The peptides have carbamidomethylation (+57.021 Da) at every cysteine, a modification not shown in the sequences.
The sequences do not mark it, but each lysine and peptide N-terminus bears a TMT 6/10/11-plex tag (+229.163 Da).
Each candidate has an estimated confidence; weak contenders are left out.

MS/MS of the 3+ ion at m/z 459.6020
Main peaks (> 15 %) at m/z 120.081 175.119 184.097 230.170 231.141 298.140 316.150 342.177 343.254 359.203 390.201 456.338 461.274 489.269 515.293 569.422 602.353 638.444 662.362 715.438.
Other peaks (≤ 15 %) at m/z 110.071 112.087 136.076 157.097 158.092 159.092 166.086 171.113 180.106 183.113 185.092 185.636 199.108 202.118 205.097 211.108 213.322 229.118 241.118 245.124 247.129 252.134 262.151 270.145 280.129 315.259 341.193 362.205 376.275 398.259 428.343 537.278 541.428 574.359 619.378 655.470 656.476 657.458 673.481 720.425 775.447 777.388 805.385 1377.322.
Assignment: CVLIFGVPSR (99%)
Modified residues: only the fixed ones
Calculated mass: 1375.7849 Da
Precursor error: -0.5 ppm
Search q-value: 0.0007
Protein match: Delta-aminolevulinic acid dehydratase (ALAD, P13716)
Order not shown by the fragments: G6-V7
Fragment matches:
112.087,Imm-R-NH3
120.081,Imm-F
157.097,int. GV
158.092,y1-NH3
175.119,y1
180.106,y3 2+
185.092,int. PS
205.097,int. FG
230.170,tag ion
245.124,y2-NH3
262.151,y2
341.193,y3-H2O
342.177,y3-NH3
359.203,y3
362.205,a1
390.201,b1
461.274,a2
489.269,b2
515.293,y5
574.359,a3
602.353,b3
662.362,y6
715.438,b4
775.447,y7

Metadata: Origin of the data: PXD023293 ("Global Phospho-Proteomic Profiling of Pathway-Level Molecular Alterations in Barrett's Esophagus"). Taxonomy: Homo sapiens. Experimental condition: material: esophageal biopsy; multiplexed: Barrett's esophagus, paired adjacent normal and non-Barrett's control biopsies. Digest: trypsin. For these measurements the instrument was Q Exactive HF-X. Processing: isotope clusters collapsed and converted to charge 1; other peaks left as measured.